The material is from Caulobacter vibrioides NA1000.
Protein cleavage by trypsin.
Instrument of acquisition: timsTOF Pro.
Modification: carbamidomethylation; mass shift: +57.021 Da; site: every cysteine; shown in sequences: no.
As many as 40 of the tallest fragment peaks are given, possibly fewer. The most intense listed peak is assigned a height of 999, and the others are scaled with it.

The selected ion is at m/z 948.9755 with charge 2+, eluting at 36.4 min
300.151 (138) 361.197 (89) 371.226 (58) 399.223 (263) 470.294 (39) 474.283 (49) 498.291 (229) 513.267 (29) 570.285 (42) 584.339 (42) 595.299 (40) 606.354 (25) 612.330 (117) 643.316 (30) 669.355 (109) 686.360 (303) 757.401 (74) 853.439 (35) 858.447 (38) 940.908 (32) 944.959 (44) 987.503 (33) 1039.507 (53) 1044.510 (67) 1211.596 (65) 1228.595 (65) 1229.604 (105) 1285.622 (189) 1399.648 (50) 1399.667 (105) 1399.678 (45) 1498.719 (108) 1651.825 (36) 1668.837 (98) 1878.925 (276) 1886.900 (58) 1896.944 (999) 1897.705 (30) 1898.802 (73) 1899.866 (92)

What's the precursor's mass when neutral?
Multiplying (m/z − 1.00728) by 2 gives a neutral mass of 1895.936 Da.

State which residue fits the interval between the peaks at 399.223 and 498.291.
The peaks are 99.068 apart, matching valine (V) with residue mass 99.068.

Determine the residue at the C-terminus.
Arginine (R).

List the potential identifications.
VEAVVNGPSGETAPDIWR
Probability correct: 99%

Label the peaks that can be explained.
- 300.151: b3+
- 361.197: y2+
- 371.226: a4+
- 399.223: b4+
- 470.294: a5+
- 474.283: y3+
- 498.291: b5+
- 584.339: a6+
- 595.299: b6-NH3+
- 612.330: b6+
- 643.316: y12++
- 669.355: b7+
- 686.360: y5+
- 757.401: y6+
- 853.439: b9+
- 858.447: y7+
- 987.503: y8+
- 1039.507: b11+
- 1044.510: y9+
- 1211.596: b13+
- 1228.595: y11+
- 1285.622: y12+
- 1399.667: y13+
- 1498.719: y14+
- 1651.825: y16-NH3+
- 1668.837: y16+
- 1896.944: precursor+

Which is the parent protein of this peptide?
histidine kinase (CCNA_00248, A0A0H3C350), residues 328 to 345.

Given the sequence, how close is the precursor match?
Compared with the calculated m/z (948.9761), the error amounts to -0.7 ppm.

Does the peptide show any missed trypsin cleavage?
No, none.